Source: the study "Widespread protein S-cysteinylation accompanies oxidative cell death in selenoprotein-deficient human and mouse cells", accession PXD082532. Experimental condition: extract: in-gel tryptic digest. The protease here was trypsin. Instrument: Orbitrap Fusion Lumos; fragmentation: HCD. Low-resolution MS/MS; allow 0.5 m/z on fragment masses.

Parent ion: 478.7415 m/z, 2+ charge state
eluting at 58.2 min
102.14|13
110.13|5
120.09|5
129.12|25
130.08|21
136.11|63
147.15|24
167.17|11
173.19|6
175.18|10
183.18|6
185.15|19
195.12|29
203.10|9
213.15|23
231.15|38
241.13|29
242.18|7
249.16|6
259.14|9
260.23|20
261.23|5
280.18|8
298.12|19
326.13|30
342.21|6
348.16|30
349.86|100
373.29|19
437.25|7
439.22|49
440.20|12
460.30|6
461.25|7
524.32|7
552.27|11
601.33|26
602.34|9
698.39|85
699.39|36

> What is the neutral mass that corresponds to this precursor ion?
955.468 Da, obtained as 2 × (m/z − 1.00728).

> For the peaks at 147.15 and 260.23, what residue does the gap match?
A gap of 113.08 fits leucine or isoleucine (L/I), residue mass 113.08.

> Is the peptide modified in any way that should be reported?
Yes. Modification(s): N-ethylmaleimide on C4.

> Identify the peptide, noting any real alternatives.
EEPC(nem)LLK
Chance of being right: 98%
Runners-up: none

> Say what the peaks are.
y1+ +K 147.15, y2+ +L 260.23, y3+ +L 373.29, y4+ +C(nem) 601.33, y5+ +P 698.39, y5++ 349.86, b2+ +EE 259.14, y1-H2O+ 129.12, b2-H2O+ 241.13, a1+ 102.14, a2+ 231.15, y4+ iso1 602.34, y5+ iso1 699.39